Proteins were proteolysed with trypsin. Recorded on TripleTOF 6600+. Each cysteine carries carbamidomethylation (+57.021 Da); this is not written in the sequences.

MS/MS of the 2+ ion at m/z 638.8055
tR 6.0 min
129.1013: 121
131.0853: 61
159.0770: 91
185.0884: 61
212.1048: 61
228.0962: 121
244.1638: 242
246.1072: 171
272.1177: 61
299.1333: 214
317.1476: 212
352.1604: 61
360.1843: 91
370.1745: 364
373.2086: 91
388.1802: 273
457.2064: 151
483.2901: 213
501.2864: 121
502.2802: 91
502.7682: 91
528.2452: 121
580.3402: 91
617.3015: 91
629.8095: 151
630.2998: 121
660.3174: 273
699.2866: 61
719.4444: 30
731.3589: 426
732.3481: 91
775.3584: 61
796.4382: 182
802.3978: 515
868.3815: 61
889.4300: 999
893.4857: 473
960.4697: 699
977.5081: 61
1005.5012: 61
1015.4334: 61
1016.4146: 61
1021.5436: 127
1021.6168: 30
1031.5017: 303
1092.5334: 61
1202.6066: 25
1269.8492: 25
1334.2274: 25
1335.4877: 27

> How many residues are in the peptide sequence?
Peptide length = 14 residues.

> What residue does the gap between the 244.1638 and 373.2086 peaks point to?
With a residue mass of 129.0426, glutamate (E) matches the gap of 129.0448.

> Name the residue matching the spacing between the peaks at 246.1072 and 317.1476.
Observed 71.0404, residue mass 71.0371, matched to alanine (A).

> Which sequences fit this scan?
TGSAASAAASEEPK
P(correct): 99%

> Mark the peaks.
mz,ion
889.43,y9
960.47,y10
802.40,y8
731.36,y7
370.17,b5-H2O
1031.50,y11
388.18,b5
660.32,y6
244.16,y2
299.13,b4-H2O
317.15,b4
246.11,b3
457.21,b6-H2O
629.81,precursor-H2O^2
129.10,y1-H2O
228.10,b3-H2O
528.25,b7-H2O
630.30,precursor-NH3^2
159.08,b2
373.21,y3
775.36,b10
1015.43,b12-H2O

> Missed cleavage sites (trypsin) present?
No missed cleavages.